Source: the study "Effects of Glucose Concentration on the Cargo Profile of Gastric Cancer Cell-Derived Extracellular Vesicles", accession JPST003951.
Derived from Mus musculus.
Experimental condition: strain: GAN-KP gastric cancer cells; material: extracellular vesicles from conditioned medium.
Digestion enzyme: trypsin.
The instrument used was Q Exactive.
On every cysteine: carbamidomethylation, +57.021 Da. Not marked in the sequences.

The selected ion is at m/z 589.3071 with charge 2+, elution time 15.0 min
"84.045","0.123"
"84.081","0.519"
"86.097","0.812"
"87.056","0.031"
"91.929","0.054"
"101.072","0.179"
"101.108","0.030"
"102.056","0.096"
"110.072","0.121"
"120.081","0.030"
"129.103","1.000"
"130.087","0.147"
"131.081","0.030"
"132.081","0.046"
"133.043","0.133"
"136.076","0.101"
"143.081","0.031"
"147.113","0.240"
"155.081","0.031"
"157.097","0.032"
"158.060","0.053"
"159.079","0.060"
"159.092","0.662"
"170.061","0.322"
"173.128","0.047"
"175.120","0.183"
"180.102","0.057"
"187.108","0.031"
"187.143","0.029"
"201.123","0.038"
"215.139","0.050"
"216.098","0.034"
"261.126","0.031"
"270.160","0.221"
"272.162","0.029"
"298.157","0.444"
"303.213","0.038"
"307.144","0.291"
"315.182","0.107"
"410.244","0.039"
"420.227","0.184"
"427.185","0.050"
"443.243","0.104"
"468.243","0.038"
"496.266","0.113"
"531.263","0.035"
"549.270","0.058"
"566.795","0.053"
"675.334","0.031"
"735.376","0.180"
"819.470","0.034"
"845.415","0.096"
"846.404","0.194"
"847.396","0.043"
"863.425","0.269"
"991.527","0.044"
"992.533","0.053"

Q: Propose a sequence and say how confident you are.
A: WKQSVELCK
Est. probability: 99%

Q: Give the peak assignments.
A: [(84.045, "imm. E-H2O"), (84.081, "imm. K-NH3"), (86.097, "imm. L/I"), (101.072, "imm. Q"), (101.108, "imm. K"), (102.056, "imm. E"), (129.103, "y1-H2O"), (130.087, "y1-NH3"), (133.043, "imm. C(cam)"), (147.113, "y1"), (159.092, "imm. W"), (187.108, "int SV"), (216.098, "int QS"), (298.157, "b2-NH3"), (307.144, "y2"), (315.182, "b2"), (420.227, "y3"), (443.243, "b3"), (496.266, "y8(2+)"), (531.263, "y4-H2O"), (549.270, "y4"), (735.376, "y6"), (845.415, "y7-H2O"), (846.404, "y7-NH3"), (863.425, "y7"), (991.527, "y8"), (992.533, "y8 iso1")]

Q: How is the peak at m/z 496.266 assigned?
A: m/z 496.266 is y8(2+): the last 8 residues (KQSVELCK), charge 2+.

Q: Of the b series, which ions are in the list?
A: b2 and b3.

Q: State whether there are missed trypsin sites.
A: 1 (after K2).

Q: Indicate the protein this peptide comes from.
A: Clathrin heavy chain 1 (Cltc, Q68FD5), residues 1521 to 1529; the same sequence is also encoded elsewhere (other genes: 1).